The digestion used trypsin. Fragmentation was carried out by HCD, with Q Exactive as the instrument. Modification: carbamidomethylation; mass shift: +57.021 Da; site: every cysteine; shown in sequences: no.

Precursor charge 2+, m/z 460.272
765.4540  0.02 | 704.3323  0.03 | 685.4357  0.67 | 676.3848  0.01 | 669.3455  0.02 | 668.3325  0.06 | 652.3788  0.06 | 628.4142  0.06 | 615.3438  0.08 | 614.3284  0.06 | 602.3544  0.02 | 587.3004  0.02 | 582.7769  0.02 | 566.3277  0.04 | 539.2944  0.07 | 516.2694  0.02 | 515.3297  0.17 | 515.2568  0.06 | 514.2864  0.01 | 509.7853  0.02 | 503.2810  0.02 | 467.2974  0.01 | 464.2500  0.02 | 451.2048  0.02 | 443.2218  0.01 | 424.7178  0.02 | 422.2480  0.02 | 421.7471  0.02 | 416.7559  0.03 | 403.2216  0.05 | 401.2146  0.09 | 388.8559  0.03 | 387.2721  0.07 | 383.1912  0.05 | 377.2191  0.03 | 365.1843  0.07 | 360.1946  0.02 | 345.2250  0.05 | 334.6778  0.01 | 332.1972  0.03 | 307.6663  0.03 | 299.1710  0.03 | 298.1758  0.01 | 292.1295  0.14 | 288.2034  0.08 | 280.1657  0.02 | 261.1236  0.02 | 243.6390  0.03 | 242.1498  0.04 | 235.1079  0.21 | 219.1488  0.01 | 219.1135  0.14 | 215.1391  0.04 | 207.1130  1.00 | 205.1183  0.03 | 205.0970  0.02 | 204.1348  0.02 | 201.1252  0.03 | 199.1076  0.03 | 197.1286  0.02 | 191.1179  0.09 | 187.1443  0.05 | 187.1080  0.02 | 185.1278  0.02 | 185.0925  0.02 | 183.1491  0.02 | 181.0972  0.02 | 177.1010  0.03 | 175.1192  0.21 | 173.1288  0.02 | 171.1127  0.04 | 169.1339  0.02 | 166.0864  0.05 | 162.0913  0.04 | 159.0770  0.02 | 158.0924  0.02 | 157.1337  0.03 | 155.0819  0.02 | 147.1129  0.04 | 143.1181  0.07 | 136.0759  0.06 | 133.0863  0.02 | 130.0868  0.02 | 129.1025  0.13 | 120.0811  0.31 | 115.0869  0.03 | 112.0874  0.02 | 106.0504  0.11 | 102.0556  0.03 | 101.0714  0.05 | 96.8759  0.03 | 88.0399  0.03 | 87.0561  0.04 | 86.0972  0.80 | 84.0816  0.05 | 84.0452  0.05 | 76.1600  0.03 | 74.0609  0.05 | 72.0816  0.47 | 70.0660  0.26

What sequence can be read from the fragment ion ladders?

With m/z 460.272 and charge 2+, the precursor has a neutral mass of 918.529 Da.

y series, read from the C-terminus, beginning at water plus a proton (19.018):
y1 175.1192: +156.1014 = R
y2 288.2034: +113.0842 = L/I
y3 387.2721: +99.0687 = V
y4 515.3297: +128.0576 = Q
y5 628.4142: +113.0845 = L/I
y6 685.4357: +57.0215 = G
Final y -> MH+: 234.10 = perhaps A + Y, or F + S, or H + P (order unknown)

b series (read from the N-terminus; start 1.007, a proton):
b2 235.1079: +234.1006 = perhaps A + Y, or F + S, or H + P (order unknown)
b3 292.1295: +57.0216 = G

Result: (234.1006 Da)GLQVLR, incomplete where a mass is shown. I and L are not distinguished.

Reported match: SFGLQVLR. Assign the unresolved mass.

SF accounts for the 234.1006 gap (calc. 234.100).
Its calculated mass is 918.529 Da, and the precursor gives 918.529.

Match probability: 0.99
Interpreted peaks:
imm. V	72.08
imm. Q-NH3	84.05
imm. L/I	86.10
imm. Q	101.07
imm. R-NH3	112.09
imm. F	120.08
internal GL-CO	143.12
y(1)-NH3	158.09
internal GL	171.11
y(1)	175.12
internal FG-CO	177.10
internal FG	205.10
a(2)	207.11
b(2)	235.11
internal LQ	242.15
y(2)	288.20
b(3)	292.13
internal GLQ	299.17
y(3)	387.27
y(7)++	416.76
b(5)-H2O	515.26
y(4)	515.33
b(6)-H2O	614.33
y(5)	628.41
y(6)	685.44